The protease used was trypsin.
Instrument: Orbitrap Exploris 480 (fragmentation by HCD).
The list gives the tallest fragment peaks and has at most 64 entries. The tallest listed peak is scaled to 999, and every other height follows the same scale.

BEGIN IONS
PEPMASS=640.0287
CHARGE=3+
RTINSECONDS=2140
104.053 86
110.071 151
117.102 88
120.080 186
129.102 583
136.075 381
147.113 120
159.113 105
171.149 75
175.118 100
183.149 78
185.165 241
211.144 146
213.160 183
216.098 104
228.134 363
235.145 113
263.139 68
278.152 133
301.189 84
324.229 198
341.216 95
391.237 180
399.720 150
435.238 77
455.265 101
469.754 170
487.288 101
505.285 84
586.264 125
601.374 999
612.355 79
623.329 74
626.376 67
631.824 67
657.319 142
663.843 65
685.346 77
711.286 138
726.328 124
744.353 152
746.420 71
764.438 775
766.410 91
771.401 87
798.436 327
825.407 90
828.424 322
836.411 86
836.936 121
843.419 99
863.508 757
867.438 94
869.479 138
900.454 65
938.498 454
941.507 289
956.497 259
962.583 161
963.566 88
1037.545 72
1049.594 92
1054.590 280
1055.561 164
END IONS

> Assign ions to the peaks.
147.11 (y1 +K), 278.15 (y2 +M), 391.24 (y3 +L), 601.37 (y5 +PL), 301.19 (y5++), 764.44 (y6 +Y), 863.51 (y7 +V), 962.58 (y8 +V), 1049.59 (y9 +S), 213.16 (b2 +LV), 626.38 (b6), 798.44 (b8 +GD), 399.72 (b8++), 869.48 (b9 +A), 435.24 (b9++), 956.50 (b10 +S), 1055.56 (b11 +V), 129.10 (y1-H2O), 487.29 (y4-NH3), 324.23 (b3-NH3), 938.50 (b10-H2O), 469.75 (b10-H2O++), 1037.55 (b11-H2O), 185.17 (a2), 183.15 (int(PL-CO)), 211.14 (int(PL)), 235.15 (int(VY-CO)), 263.14 (int(VY)), 455.27 (int(PLLM)), 104.05 (M immonium), 136.08 (Y immonium)

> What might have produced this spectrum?
LVKGDLGDASVVYPLLMK, probability 0.99